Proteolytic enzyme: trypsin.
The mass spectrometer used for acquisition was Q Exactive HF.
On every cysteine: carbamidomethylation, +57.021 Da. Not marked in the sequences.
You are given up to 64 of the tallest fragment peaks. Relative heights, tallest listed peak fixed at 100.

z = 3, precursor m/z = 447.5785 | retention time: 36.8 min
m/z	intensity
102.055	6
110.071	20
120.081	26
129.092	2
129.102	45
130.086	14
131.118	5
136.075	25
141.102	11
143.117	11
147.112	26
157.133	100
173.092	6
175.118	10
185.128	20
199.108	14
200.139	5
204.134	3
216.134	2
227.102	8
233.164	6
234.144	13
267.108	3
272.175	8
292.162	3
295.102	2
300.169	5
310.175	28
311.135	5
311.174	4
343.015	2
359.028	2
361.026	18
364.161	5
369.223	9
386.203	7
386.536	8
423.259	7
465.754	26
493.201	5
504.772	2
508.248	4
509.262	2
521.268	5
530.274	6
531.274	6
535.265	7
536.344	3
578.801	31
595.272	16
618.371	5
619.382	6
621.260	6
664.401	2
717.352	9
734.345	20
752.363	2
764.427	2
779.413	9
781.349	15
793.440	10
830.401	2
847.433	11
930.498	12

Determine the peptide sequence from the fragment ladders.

Precursor neutral mass is 1339.714 Da (m/z 447.5785, charge state 3+).

The y series is read from the C-terminus and starts from water plus a proton (19.018):
y1 147.112: +128.094 = K
y2 310.175: +163.063 = Y
y3 423.259: +113.084 = L/I
y4 536.344: +113.085 = L/I
y5 664.401: +128.057 = Q
y6 793.440: +129.039 = E
y7 930.498: +137.058 = H
From the last y ion to the intact peptide (MH+): 410.22 = residues not identified by this step

These singly charged ions give only part of the sequence: [410.22]HEQLLYK. Each L may be isoleucine.

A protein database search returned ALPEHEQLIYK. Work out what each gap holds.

The gap of 410.22 is ALPE, calculated 410.217.
Peptide mass: 1339.714 Da (calculated).

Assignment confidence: near certain
Matched peaks: 147.112 (y1+); 310.175 (y2+); 423.259 (y3+); 536.344 (y4+); 664.401 (y5+); 793.440 (y6+); 930.498 (y7+); 465.754 (y7++); 530.274 (y8++); 578.801 (y9++); 386.203 (y9+++); 185.128 (b2+); 129.102 (y1-H2O+); 130.086 (y1-NH3+); 292.162 (y2-H2O+); 521.268 (y8-H2O++); 157.133 (a2+); 199.108 (int(PE-CO)); 227.102 (int(PE)); 267.108 (int(EH)); 364.161 (int(PEH)); 493.201 (int(PEHE)); 508.248 (int(HEQL)); 621.260 (int(PEHEQ)); 734.345 (int(PEHEQL)); 102.055 (E immonium); 110.071 (H immonium); 136.075 (Y immonium); 386.536 (y9+++ M+1)